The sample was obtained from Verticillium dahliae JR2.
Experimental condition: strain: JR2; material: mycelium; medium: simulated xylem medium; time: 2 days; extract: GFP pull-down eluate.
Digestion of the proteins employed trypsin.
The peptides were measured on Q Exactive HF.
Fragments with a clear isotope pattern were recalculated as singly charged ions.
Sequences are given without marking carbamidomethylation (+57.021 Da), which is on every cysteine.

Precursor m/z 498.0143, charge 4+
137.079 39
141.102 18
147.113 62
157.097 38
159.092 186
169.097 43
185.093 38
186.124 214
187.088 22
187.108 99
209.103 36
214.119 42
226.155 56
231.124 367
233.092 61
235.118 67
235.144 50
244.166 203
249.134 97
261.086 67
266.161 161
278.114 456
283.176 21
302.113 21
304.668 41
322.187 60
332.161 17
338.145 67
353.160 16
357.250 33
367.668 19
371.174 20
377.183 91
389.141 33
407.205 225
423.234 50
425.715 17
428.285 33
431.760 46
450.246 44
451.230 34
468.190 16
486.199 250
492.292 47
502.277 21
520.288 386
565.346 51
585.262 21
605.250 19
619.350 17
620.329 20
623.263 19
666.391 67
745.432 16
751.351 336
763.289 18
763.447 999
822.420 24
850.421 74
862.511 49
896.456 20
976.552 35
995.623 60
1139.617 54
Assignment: KHPSWDVYNVPTHALPK
Confidence: 99%
Could also be: none close
Elemental formula: C93H137N25O24
Bonds covered: 13 of 16
Source protein: Uncharacterized protein (VDGE_07791, A0A444RML8)
Residues: 16-32
Order taken from the database: K1-H2, P3-S4, W5-D6
Marked peaks: y1 = 147.11, y2 = 244.17, y3 = 357.25, y4 = 428.29, y5 = 565.35, y5++ = 283.18, y6 = 666.39, y7 = 763.45, y8 = 862.51, y8++ = 431.76, y9 = 976.55, y10 = 1139.62, b2 = 266.16, b4 = 450.25, b6 = 751.35, b7 = 850.42, b7++ = 425.72, y2-H2O = 226.16, y7-H2O = 745.43, b2-NH3 = 249.13, b6-NH3++ = 367.67, a7 = 822.42, internal-PS-CO = 157.10, internal-PS = 185.09, internal-NV-CO = 186.12, internal-HA = 209.10, internal-NV = 214.12, internal-HP = 235.12, internal-YN = 278.11, internal-WD = 302.11, internal-HAL = 322.19, internal-PSW-H2O = 353.16, internal-PSW = 371.17, internal-VYN = 377.18, internal-PTHA = 407.21, internal-THAL = 423.23, internal-PSWD = 486.20, internal-PTHAL = 520.29, internal-PSWDV = 585.26, imm. W = 159.09